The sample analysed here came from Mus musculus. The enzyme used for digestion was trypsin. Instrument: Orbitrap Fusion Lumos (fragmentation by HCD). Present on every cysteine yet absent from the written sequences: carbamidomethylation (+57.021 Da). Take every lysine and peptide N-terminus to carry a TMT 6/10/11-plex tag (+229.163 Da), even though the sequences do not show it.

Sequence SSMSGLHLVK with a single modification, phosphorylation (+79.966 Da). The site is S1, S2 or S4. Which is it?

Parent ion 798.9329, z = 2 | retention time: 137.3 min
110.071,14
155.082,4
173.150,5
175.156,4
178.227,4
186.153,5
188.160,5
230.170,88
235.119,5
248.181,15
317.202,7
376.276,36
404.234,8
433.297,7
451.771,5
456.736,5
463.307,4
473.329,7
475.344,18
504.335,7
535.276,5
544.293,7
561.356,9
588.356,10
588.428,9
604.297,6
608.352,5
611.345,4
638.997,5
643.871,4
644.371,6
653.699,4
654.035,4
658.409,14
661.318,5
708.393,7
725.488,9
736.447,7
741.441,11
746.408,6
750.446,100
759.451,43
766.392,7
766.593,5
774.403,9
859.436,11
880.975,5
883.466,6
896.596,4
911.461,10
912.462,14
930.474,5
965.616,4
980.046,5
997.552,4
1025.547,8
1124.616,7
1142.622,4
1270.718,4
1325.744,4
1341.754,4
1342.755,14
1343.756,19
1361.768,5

The modification is located at S4, i.e. SSMS[+79.9663]GLHLVK. The assignment to S4 agrees with b2 at 404.234 and b3 at 535.276, while the assignment to S2 does not. Putting the modification on S4 matches b1 at 317.202, b2 at 404.234 and b3 at 535.276; putting it on S1 does not.

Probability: 99%
Assignments: 110.071 is immonium H; 230.170 is intact tag; 317.202 is b1; 376.276 is y1; 404.234 is b2; 475.344 is y2; 535.276 is b3; 588.428 is y3; 604.297 is b4-H3PO4; 661.318 is b5-H3PO4; 725.488 is y4; 774.403 is b6-H3PO4; 911.461 is b7-H3PO4